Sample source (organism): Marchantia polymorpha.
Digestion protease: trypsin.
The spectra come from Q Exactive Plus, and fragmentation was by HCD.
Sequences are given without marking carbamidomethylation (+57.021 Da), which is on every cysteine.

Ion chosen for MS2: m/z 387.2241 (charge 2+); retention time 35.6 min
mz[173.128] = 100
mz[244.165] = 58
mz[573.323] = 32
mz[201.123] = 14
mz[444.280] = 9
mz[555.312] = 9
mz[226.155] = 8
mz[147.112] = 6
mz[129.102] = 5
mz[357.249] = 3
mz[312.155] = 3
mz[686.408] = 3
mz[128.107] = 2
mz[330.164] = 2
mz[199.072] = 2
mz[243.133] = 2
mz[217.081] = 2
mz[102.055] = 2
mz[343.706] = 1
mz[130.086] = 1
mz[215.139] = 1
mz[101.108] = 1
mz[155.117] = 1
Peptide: SLESLPK
Confidence: 0.99
Theoretical neutral mass: 772.4331 Da
Precursor mass error: +0.7 ppm
Explained intensity: 99%
Bond coverage: 6 of 6
Protein's organism: Marchantia polymorpha
Neutral mass: 772.434 Da
Assignments:
173.128: a2
244.165: y2
573.323: y5
201.123: b2
444.280: y4
555.312: y5-18
226.155: y2-18
147.112: y1
129.102: y1-18
357.249: y3
312.155: b3-18
686.408: y6
330.164: b3
199.072: internal-ES-18
243.133: internal-LE
217.081: internal-ES
102.055: imm. E
343.706: y6^2
130.086: y1-17
215.139: internal-LE-28
101.108: imm. K